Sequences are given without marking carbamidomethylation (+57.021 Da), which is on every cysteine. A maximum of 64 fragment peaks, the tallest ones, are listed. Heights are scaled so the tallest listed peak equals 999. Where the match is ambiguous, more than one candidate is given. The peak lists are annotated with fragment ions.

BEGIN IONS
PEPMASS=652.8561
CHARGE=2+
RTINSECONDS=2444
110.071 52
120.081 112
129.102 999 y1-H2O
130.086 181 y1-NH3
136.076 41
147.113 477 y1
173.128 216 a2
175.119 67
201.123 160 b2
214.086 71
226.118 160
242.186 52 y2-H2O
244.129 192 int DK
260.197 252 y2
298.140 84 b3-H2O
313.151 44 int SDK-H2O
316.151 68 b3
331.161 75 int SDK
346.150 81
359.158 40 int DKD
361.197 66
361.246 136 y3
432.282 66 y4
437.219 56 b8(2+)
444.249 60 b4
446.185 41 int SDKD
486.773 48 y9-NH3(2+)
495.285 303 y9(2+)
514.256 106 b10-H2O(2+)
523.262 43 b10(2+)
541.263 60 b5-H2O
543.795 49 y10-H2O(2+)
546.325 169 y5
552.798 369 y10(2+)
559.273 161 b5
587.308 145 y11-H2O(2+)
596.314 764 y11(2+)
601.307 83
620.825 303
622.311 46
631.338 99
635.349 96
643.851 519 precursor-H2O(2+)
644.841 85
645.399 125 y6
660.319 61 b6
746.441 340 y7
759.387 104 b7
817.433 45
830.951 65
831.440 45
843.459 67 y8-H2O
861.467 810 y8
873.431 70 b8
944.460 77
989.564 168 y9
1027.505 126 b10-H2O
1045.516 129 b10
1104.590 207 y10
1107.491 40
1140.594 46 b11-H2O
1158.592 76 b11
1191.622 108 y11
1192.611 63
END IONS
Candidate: LSDKDTVNATLK (confident)
PTMs: none
Elemental formula: C55H97N15O21
Share of listed intensity explained: 83%
Order not fixed by the main ion series: none

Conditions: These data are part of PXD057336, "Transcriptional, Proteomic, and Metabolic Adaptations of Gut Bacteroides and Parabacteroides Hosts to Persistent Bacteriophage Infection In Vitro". Digestion of the proteins employed trypsin. How were the spectra acquired? On Orbitrap Exploris 480, using HCD.